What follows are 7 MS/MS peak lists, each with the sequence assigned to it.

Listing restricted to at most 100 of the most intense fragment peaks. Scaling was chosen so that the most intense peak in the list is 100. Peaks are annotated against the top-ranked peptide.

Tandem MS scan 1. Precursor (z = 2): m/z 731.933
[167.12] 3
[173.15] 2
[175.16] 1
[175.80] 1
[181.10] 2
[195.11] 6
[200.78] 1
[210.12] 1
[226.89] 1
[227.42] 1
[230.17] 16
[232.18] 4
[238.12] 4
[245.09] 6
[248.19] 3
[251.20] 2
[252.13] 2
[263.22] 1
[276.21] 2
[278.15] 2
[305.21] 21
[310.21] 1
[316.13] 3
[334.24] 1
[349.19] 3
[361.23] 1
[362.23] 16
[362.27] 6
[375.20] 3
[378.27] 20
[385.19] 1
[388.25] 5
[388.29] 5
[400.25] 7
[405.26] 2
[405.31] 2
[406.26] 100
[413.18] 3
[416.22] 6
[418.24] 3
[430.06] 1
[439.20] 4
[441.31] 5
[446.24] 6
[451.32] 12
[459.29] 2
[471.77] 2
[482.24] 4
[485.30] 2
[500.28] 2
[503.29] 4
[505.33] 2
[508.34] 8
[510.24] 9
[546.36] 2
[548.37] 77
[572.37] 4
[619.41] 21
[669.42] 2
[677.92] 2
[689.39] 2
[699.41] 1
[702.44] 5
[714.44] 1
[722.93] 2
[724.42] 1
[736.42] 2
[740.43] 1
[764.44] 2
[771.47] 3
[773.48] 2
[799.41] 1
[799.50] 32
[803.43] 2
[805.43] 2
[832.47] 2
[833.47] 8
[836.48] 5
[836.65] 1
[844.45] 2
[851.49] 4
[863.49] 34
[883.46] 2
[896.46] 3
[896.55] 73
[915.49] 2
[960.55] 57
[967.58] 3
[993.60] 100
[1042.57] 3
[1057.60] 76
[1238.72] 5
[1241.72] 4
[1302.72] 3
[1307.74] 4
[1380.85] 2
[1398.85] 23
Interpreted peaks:
| m/z | ion |
|---|---|
| 451.32 | y1 |
| 548.37 | y2 |
| 619.41 | y3 |
| 863.49 | y5 |
| 960.55 | y6 |
| 1057.60 | y7 |
| 406.26 | b1 |
| 844.45 | b5 |
| 915.49 | b6 |
| 702.44 | y4-CH4SO |
| 799.50 | y5-CH4SO |
| 896.55 | y6-CH4SO |
| 993.60 | y7-CH4SO |
| 485.30 | b2-H2O |
| 851.49 | b6-CH4SO |
| 378.27 | a1 |
| 572.37 | a3 |
| 722.93 | prec-H2O^2 |
| 167.12 | int. PP-CO |
| 195.11 | int. PP |
| 245.09 | int. PM[+15.9949] |
| 316.13 | int. PM[+15.9949]A |
| 413.18 | int. PPM[+15.9949]A |
| 439.20 | int. PPPM[+15.9949] |
| 510.24 | int. PPPM[+15.9949]A |
| 305.21 | tag ion |
Rank 1: [+304.2071]-TPPPM[+15.9949]APK[+304.2071] 99%

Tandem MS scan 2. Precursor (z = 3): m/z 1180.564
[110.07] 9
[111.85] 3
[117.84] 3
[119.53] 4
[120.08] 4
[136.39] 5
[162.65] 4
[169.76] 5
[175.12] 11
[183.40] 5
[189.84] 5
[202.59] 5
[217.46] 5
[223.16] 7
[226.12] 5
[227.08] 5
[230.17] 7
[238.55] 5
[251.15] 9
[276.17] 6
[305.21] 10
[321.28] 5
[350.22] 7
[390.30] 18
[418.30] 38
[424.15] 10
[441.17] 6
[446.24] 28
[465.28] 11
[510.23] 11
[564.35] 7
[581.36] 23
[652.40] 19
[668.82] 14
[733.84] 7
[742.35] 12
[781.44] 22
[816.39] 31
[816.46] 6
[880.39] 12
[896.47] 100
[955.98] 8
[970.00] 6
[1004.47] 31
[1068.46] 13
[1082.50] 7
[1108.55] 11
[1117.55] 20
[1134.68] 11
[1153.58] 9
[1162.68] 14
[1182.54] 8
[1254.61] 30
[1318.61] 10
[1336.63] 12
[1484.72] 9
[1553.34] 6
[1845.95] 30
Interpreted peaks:
| m/z | ion |
|---|---|
| 175.12 | y1 |
| 276.17 | y2 |
| 510.23 | y4 |
| 880.39 | y8 |
| 1068.46 | y10 |
| 1318.61 | y12 |
| 418.30 | b1 |
| 581.36 | b2 |
| 652.40 | b3 |
| 781.44 | b4 |
| 896.47 | b5 |
| 1108.55 | b7 |
| 1336.63 | b9 |
| 446.24 | y4-CH4SO |
| 816.39 | y8-CH4SO |
| 1004.47 | y10-CH4SO |
| 1117.55 | y11-CH4SO |
| 1254.61 | y12-CH4SO |
| 1845.95 | y19-CH4SO |
| 390.30 | a1 |
| 223.16 | int. HL-CO |
| 226.12 | int. PGA |
| 251.15 | int. HL |
| 350.22 | int. LVH |
| 441.17 | int. PDNN |
| 110.07 | imm(H) |
| 120.08 | imm(F) |
| 305.21 | tag ion |
Rank 1: [+304.2071]-IYAEDPDNNFM[+15.9949]PGAGPLVHLSTPSADM[+15.9949]STR 90%

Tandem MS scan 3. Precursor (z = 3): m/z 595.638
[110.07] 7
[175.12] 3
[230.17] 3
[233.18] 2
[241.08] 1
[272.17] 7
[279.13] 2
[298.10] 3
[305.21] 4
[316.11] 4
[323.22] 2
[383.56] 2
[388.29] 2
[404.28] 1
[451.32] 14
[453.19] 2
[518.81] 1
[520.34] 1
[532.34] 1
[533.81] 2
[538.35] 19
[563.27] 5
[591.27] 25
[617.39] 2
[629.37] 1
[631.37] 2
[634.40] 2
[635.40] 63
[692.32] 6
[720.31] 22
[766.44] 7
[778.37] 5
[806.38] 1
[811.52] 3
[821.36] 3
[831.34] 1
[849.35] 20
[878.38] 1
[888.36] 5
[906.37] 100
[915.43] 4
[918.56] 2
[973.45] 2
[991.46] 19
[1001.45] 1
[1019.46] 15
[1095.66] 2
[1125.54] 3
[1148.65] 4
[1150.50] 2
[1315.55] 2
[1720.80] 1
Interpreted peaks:
| m/z | ion |
|---|---|
| 451.32 | y1 |
| 538.35 | y2 |
| 635.40 | y3 |
| 766.44 | y4 |
| 591.27 | b2 |
| 720.31 | b3 |
| 849.35 | b4 |
| 906.37 | b5 |
| 1019.46 | b6 |
| 1150.50 | b7 |
| 520.34 | y2-H2O |
| 617.39 | y3-H2O |
| 831.34 | b4-H2O |
| 888.36 | b5-H2O |
| 1001.45 | b6-H2O |
| 563.27 | a2 |
| 692.32 | a3 |
| 821.36 | a4 |
| 878.38 | a5 |
| 991.46 | a6 |
| 298.10 | int. EEG-H2O |
| 316.11 | int. EEG |
| 110.07 | imm(H) |
| 305.21 | tag ion |
Rank 1: [+304.2071]-C[+45.9877]HEEGLMPSK[+304.2071] 90%

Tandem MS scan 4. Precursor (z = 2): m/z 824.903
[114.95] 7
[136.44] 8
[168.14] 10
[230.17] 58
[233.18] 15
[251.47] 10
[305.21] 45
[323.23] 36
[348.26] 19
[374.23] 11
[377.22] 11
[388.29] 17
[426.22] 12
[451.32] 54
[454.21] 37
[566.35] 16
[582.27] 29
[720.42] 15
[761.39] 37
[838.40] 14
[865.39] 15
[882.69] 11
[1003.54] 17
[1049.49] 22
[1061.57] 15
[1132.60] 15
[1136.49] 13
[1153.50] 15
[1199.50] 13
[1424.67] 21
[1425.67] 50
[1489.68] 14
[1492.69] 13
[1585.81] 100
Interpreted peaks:
| m/z | ion |
|---|---|
| 451.32 | y1 |
| 566.35 | y2 |
| 454.21 | b1 |
| 582.27 | b3 |
| 865.39 | b6 |
| 720.42 | y4-CH4SO |
| 1003.54 | y7-CH4SO |
| 426.22 | a1 |
| 305.21 | tag ion |
Rank 1: [+304.2071]-C[+45.9877]AGPGEM[+15.9949]ADK[+304.2071] 90%

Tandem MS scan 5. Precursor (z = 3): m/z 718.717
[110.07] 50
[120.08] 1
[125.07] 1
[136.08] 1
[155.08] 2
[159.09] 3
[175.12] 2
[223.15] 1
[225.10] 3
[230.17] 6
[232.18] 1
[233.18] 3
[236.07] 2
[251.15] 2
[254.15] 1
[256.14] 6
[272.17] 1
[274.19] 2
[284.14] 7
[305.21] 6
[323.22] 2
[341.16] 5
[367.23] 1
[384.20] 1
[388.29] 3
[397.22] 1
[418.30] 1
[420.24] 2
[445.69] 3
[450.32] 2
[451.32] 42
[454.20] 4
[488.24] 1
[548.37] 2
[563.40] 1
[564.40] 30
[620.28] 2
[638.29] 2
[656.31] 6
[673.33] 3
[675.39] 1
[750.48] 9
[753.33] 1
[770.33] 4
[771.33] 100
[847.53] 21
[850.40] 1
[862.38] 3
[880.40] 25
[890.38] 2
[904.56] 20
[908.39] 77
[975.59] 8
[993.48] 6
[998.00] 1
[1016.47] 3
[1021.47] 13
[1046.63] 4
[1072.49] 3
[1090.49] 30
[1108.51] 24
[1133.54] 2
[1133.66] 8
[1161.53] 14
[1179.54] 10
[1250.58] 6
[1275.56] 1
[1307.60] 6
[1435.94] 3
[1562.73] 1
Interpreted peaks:
| m/z | ion |
|---|---|
| 451.32 | y1 |
| 564.40 | y2 |
| 750.48 | y3 |
| 847.53 | y4 |
| 904.56 | y5 |
| 975.59 | y6 |
| 1046.63 | y7 |
| 1133.66 | y8 |
| 656.31 | b3 |
| 771.33 | b4 |
| 908.39 | b5 |
| 1021.47 | b6 |
| 1108.51 | b7 |
| 1179.54 | b8 |
| 1250.58 | b9 |
| 1307.60 | b10 |
| 367.23 | y3-NH3^2 |
| 638.29 | b3-H2O |
| 753.33 | b4-H2O |
| 890.38 | b5-H2O |
| 445.69 | b5-H2O^2 |
| 1090.49 | b7-H2O |
| 1161.53 | b8-H2O |
| 880.40 | a5 |
| 993.48 | a6 |
| 155.08 | int. GP |
| 223.15 | int. HI-CO |
| 251.15 | int. HI |
| 256.14 | int. PW-CO |
| 284.14 | int. PW |
| 341.16 | int. GPW |
| 397.22 | int. PWL |
| 110.07 | imm(H) |
| 159.09 | imm(W) |
| 305.21 | tag ion |
Rank 1: [+304.2071]-C[+45.9877]TTDHISAAGPWLK[+304.2071] 90%

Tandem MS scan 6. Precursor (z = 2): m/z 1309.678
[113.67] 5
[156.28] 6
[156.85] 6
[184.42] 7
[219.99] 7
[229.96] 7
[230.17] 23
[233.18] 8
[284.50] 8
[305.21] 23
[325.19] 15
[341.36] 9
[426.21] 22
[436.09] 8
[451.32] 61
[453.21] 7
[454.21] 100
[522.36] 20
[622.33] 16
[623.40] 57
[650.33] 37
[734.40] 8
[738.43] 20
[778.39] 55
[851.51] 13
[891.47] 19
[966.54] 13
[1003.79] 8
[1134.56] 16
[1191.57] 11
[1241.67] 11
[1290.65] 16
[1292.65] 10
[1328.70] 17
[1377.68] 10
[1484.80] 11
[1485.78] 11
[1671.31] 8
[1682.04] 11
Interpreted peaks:
| m/z | ion |
|---|---|
| 451.32 | y1 |
| 522.36 | y2 |
| 623.40 | y3 |
| 738.43 | y4 |
| 851.51 | y5 |
| 966.54 | y6 |
| 1241.67 | y8 |
| 1328.70 | y9 |
| 1484.80 | y11 |
| 454.21 | b1 |
| 650.33 | b3 |
| 778.39 | b4 |
| 891.47 | b5 |
| 1134.56 | b7 |
| 1191.57 | b8 |
| 1290.65 | b9 |
| 1377.68 | b10 |
| 426.21 | a1 |
| 622.33 | a3 |
| 325.19 | int. PVQ |
| 305.21 | tag ion |
Rank 1: [+304.2071]-C[+45.9877]PVQLNEGVSFQDLDTAK[+304.2071] 90%

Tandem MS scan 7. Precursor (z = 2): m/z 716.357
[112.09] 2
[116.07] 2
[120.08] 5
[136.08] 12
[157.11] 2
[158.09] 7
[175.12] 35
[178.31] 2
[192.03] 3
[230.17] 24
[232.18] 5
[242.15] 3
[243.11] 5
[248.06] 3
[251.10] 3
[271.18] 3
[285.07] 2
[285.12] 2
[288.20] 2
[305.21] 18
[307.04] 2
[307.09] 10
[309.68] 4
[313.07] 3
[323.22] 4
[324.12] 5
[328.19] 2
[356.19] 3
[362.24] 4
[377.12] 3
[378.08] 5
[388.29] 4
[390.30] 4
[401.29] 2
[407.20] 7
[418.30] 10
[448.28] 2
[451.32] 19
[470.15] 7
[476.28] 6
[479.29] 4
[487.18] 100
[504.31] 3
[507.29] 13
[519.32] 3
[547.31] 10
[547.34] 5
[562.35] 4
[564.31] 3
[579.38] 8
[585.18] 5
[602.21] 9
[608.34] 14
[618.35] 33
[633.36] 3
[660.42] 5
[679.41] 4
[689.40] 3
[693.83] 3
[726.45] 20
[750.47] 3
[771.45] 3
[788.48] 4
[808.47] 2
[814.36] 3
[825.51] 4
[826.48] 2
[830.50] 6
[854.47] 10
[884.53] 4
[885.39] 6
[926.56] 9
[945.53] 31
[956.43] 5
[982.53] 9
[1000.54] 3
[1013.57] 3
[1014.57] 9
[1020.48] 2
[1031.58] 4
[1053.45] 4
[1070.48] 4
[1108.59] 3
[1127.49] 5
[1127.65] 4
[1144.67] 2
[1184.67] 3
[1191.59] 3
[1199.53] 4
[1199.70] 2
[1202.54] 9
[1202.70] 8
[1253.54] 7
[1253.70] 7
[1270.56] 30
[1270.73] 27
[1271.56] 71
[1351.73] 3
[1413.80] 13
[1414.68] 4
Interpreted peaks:
| m/z | ion |
|---|---|
| 175.12 | y1 |
| 324.12 | y2 |
| 487.18 | y3 |
| 602.21 | y4 |
| 814.36 | y6 |
| 885.39 | y7 |
| 956.43 | y8 |
| 1070.48 | y9 |
| 362.24 | b1 |
| 476.28 | b2 |
| 547.31 | b3 |
| 618.35 | b4 |
| 830.50 | b6 |
| 945.53 | b7 |
| 1108.59 | b8 |
| 157.11 | y1-H2O |
| 158.09 | y1-NH3 |
| 307.09 | y2-NH3 |
| 470.15 | y3-NH3 |
| 585.18 | y4-NH3 |
| 1053.45 | y9-NH3 |
| 448.28 | a2 |
| 519.32 | a3 |
| 242.15 | int. AAV |
| 328.19 | int. VLD |
| 356.19 | int. NAAV |
| 112.09 | imm(R-NH3) |
| 136.08 | imm(Y) |
| 305.21 | tag ion |
Rank 1: [+304.2071]-GNAAVLDYC[+45.9877]R 90%

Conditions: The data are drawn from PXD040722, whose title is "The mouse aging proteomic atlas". Sample: Mus musculus. Digestion: trypsin. Instrument = Orbitrap Fusion Lumos.